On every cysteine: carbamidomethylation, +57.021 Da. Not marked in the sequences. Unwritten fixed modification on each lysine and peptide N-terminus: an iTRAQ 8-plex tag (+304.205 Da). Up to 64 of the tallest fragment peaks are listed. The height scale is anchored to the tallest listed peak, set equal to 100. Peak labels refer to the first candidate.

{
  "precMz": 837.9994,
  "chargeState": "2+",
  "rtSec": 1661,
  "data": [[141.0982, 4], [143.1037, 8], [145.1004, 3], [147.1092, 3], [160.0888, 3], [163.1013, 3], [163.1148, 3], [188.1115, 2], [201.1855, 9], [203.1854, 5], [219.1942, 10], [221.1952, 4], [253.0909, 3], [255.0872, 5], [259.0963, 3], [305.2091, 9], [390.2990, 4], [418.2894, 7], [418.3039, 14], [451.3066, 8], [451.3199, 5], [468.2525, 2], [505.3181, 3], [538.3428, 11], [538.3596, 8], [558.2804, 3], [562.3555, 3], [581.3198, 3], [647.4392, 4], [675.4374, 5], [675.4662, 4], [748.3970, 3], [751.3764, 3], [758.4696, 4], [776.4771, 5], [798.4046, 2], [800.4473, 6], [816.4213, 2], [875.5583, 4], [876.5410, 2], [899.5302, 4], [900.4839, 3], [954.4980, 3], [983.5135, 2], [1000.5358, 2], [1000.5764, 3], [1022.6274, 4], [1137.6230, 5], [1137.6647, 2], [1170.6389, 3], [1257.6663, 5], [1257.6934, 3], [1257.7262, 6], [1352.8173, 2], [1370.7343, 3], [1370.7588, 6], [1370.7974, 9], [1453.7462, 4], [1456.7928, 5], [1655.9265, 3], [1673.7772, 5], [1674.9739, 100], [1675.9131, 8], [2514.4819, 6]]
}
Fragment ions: y1 +K = 451.3199, y2 +S = 538.3428, y4 +FD = 800.4473, y5 +V = 899.5302, y6 +T = 1000.5764, y9 +SGI = 1257.6934, b1 +I = 418.3039, b3 +SG = 562.3555, b4 +I = 675.4374, b5 +T = 776.4771, b6 +V = 875.5583, b7 +F = 1022.6274, b8 +D = 1137.6647, b5-H2O = 758.4696, a1 = 390.2990
Peptide matches:
* ISGITVFDSK (confidence 99%)
Precursor error: +1.7 ppm
Explained intensity: 20%
Bond coverage: 8 of 9
Residues whose order the peaks leave open: S2-G3

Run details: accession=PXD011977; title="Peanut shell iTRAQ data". In terms of species, the sample is from Arachis hypogaea. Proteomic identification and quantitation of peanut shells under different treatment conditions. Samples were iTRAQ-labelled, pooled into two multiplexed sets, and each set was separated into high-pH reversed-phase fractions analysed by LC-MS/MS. Recorded for this sample: run type: fraction series; material: shell; extract: high-pH reversed-phase peptide fraction; itraq channels: mixed treatment conditions. Digested with trypsin. Instrument for these spectra: TripleTOF 5600.